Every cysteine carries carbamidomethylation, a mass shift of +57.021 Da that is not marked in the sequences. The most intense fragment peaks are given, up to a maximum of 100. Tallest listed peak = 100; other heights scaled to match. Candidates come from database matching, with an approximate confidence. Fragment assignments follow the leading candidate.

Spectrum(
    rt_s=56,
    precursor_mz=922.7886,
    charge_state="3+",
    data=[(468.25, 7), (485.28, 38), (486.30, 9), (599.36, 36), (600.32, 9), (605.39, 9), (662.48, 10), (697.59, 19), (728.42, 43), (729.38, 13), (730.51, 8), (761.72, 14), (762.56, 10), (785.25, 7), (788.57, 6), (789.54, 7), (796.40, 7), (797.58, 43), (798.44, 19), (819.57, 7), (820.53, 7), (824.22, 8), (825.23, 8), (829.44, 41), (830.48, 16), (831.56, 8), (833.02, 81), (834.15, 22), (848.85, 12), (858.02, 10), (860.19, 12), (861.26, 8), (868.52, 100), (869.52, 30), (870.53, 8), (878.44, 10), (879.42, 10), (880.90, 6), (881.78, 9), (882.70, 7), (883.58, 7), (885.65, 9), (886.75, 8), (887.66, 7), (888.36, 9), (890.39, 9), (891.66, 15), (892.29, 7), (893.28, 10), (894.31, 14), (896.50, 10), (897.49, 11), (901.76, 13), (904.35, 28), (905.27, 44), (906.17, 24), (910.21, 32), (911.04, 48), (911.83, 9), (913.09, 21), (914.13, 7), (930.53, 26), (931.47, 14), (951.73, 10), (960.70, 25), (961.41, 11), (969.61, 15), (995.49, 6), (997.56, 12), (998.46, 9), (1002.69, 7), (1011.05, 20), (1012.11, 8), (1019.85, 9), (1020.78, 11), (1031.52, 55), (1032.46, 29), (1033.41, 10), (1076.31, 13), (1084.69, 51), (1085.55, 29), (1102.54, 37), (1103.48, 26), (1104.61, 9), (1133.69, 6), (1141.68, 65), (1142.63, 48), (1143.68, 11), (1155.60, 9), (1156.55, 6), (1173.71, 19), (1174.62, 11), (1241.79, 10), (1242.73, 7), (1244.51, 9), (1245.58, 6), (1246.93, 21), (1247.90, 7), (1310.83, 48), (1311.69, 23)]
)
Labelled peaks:
- 468.25: y4-NH3
- 485.28: y4
- 486.30: y4 13C
- 599.36: y5
- 600.32: y5 13C
- 605.39: b11++
- 697.59: b13++
- 728.42: y6
- 729.38: y6 13C
- 788.57: b15-H2O++
- 797.58: b15++
- 829.44: y7
- 830.48: y7 13C
- 833.02: b16++
- 868.52: b17++
- 885.65: y17++
- 930.53: y8
- 931.47: y8 13C
- 969.61: b19++
- 997.56: b9
- 998.46: b9 13C
- 1031.52: y9
- 1032.46: y9 13C
- 1084.69: b21++
- 1102.54: y10
- 1103.48: y10 13C
- 1141.68: b22++
- 1155.60: y11-H2O
- 1173.71: y11
- 1174.62: y11 13C
- 1244.51: y12
- 1245.58: y12 13C
- 1310.83: b25++
Sequence: AE(+14.02)GHNFKAQPDLAEAAATTTENPLQK [75%] or AEGHNFK(+14.02)AQPDLAEAAATTTENPLQK [10%]
Neutral mass: 2765.344 Da

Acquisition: The study profiles the proteome of Salmonella enterica serovar Typhimurium cells infected with the giant phage SPN3US. It compares them with an uninfected culture at 20 minutes post infection. Each sample's gel lane was cut into six slices that were analysed separately. Peptides were produced with trypsin as the protease. The instrument was LTQ Orbitrap Velos. Fragment m/z values are accurate only to about 0.5.